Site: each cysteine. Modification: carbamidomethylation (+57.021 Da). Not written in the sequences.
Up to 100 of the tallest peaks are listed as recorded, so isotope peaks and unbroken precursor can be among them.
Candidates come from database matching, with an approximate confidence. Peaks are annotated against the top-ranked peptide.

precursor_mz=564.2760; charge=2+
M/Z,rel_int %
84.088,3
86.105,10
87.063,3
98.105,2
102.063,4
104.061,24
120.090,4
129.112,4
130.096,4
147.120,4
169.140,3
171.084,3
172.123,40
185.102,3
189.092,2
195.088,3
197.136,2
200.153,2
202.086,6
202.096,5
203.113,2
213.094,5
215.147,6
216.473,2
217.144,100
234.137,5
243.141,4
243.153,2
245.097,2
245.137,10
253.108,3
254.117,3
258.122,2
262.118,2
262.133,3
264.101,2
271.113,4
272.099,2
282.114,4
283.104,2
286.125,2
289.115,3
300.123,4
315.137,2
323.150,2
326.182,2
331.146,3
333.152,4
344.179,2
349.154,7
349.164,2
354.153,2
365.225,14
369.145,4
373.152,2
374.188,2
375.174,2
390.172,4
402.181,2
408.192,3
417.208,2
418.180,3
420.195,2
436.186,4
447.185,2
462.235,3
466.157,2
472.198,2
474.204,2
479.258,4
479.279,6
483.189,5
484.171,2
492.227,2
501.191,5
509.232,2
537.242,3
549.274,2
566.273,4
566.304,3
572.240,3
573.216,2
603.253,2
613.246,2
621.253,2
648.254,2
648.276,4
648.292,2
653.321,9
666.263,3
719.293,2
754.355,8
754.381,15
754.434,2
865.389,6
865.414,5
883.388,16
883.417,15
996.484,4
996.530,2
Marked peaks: 365.23 [y3+ +FAK]; 479.26 [y4+ +N]; 566.30 [y5+ +S]; 653.32 [y6+ +S]; 754.38 [y7+ +T]; 883.42 [y8+ +E]; 996.48 [y9+ +L]; 462.24 [y4-NH3+]; 549.27 [y5-NH3+]; 865.41 [y8-H2O+]
ID: MLETSSNFAK
Est. probability: 0.90
Explained intensity: 14%
Neutral mass: 1126.537 Da
Stretches of unproven order: F8-K10

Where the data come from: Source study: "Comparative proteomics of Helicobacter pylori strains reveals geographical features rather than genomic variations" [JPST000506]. The sample: organism: Helicobacter pylori. Enzyme: trypsin.